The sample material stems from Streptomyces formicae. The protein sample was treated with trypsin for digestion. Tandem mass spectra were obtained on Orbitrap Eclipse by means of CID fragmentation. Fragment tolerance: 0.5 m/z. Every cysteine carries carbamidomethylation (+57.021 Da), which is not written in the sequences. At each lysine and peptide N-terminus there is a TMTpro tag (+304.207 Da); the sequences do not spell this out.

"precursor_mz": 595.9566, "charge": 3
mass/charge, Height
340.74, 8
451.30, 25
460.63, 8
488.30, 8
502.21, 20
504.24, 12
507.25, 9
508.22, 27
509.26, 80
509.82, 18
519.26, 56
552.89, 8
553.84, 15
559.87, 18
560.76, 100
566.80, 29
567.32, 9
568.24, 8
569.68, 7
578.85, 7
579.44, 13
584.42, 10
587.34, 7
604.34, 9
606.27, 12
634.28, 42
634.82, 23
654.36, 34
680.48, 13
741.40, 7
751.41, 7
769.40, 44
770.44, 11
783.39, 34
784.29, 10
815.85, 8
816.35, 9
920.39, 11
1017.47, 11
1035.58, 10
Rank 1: VDSYPHEFSGGMR
Probability correct: 0.99
PTMs: only the fixed ones; Calculated mass: 1784.8477 Da; Mass error: +0.2 ppm; Bonds covered: 7 of 12; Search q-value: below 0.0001; Protein: Methionine ABC transporter ATP-binding protein (KY5_5632, A0A291QFT4); Protein positions: 174-186; Precursor neutral mass: 1784.848 Da
Interpreted peaks: 507.25 y5; 654.36 y6 +F; 783.39 y7 +E; 920.39 y8 +H; 460.63 y8^2+; 1017.47 y9 +P; 509.26 y9^2+; 634.28 y11^2+ +SY; 519.26 b2 +VD; 606.27 b3 +S; 769.40 b4 +Y; 502.21 b6^2+ +PH; 566.80 b7^2+ +E; 751.41 b4-18; 770.44 b4 isotope; 784.29 y7 isotope